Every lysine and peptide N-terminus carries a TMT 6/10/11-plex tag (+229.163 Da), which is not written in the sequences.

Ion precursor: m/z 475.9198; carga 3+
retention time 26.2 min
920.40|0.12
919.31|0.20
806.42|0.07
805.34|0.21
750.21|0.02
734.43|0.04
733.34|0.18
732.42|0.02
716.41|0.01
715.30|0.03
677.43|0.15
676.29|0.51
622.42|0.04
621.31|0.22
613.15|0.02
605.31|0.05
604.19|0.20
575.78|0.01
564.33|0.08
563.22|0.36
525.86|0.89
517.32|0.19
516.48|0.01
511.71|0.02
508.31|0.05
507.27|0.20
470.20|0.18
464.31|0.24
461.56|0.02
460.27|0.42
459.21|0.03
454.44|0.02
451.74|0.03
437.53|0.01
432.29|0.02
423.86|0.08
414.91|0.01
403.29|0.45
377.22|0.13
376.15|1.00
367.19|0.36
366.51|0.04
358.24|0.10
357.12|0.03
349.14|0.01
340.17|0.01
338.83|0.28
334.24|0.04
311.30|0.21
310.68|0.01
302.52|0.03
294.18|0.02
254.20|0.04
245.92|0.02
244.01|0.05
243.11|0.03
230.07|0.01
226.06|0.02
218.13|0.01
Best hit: DSMIENMK 99%
Mods: only the fixed ones | Precursor error: -2.3 ppm | Intensity explained: 81% | Bonds covered: 5 of 7 | From protein: General vesicular transport factor p115 (USO1, O60763) | Protein's organism: Homo sapiens | Measured neutral mass: 1424.738 Da
Fragment matches: y1 376.15, y2 507.27, y2^2 254.20, y3 621.31, y3^2 311.30, y4 750.21, b3 563.22, b4 676.29, b4^2 338.83, b5 805.34, b5^2 403.29, b6 919.31, b6^2 460.27, b7^2 525.86, y1-H2O 358.24, y3-NH3 604.19, y4-NH3 733.34, precursor-H2O^3 470.20, y1 13C 377.22, y2 13C 508.31, b3 13C 564.33, y3-NH3 13C 605.31, y3 13C 622.42, b4 13C 677.43, y4-NH3 13C 734.43, b5 13C 806.42, b6 13C 920.40

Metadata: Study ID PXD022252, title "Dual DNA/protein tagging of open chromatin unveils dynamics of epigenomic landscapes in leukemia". The biological material was derived from Homo sapiens. The sample: material: nuclear lysate; extract: streptavidin enrichment of biotin-tagged chromatin proteins. Digestion protease: trypsin. Tandem mass spectra were obtained on LTQ Orbitrap by means of CID fragmentation. Expect fragment mass errors of up to 0.5 m/z.